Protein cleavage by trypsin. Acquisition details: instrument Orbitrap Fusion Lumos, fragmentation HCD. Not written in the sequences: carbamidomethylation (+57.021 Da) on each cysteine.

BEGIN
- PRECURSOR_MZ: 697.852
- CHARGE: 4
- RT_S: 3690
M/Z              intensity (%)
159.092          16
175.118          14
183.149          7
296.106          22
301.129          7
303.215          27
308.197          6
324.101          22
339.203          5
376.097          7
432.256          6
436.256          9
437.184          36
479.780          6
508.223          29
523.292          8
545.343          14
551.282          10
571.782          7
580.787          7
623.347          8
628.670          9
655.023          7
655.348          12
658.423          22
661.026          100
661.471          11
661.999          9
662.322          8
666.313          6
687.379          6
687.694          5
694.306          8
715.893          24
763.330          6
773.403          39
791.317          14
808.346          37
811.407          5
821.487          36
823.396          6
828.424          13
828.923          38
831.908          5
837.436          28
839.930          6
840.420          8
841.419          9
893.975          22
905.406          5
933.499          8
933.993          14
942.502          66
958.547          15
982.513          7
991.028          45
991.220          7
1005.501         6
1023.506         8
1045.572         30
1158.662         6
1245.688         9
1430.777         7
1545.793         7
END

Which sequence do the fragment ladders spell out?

The precursor has m/z 697.852 and charge 4+, which gives a neutral mass of 2787.379 Da.

y-ion ladder, read starting at the C-terminus, from H2O plus a proton (19.018):
y1 175.118: +156.100 = R
y2 303.215: +128.097 = K
y3 432.256: +129.041 = E
y4 545.343: +113.087 = L/I
y5 658.423: +113.080 = L/I
y6 821.487: +163.064 = Y
y7 958.547: +137.060 = H
y8 1045.572: +87.025 = S
y9 1158.662: +113.090 = L/I
y10 1245.688: +87.026 = S
y? 1430.777: +185.089 = tentatively A + N, or G + Q, order unknown
y? 1545.793: +115.016 = D
Delta mass, final y ion to intact peptide (MH+): 1242.59 = residues not identified by this step

b series, reading in from the N-terminus, initial value a proton (1.007):
b2 324.101: +323.094 = tentatively C(+57.02) + Y, order unknown
b3 437.184: +113.083 = L/I
b4 508.223: +71.039 = A
b5 694.306: +186.083 = W
b6 808.346: +114.040 = N
b7 905.406: +97.060 = P

Between the cleavages of b 905.406 and y 1545.793, by the precursor mass: 338.19 = residues not identified by this step

Sequence with mass gaps: <gap 323.094>LAWNP<gap 338.19>D<gap 185.089>SLSHYLLEKR. Any L could be I.

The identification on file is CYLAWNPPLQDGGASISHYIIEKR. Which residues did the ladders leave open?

The gap of 323.094 is C[+57.0215]Y, calculated 323.094.
The gap of 338.19 is PLQ, calculated 338.195.
The gap of 185.089 is GGA, calculated 185.080.
Total: 2787.380 Da calculated, 2787.379 Da from the precursor.

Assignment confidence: 99%
Matched peaks:
661.03 → y18+++
942.50 → y17++
991.03 → y18++
773.40 → y14++
828.92 → y15-NH3++
808.35 → b6
821.49 → y6
437.18 → b3
1045.57 → y8
508.22 → b4
837.44 → y15++
303.22 → y2
715.89 → y13++
324.10 → b2
296.11 → a2
658.42 → y5
893.98 → y16++
159.09 → imm. W
958.55 → y7
175.12 → y1
545.34 → y4
933.99 → y17-NH3++
791.32 → b6-NH3
828.42 → y15-H2O++
551.28 → int PPLQD
1245.69 → y10
436.26 → int PPLQ
628.67 → y17+++
933.50 → y17-H2O++
523.29 → y8++
694.31 → b5
623.35 → y10++
982.51 → y18-NH3++
1545.79 → y14
301.13 → int WN
1430.78 → y13
687.38 → y12++
479.78 → y7++
308.20 → int PPL
432.26 → y3
1158.66 → y9
339.20 → int PLQ
905.41 → b7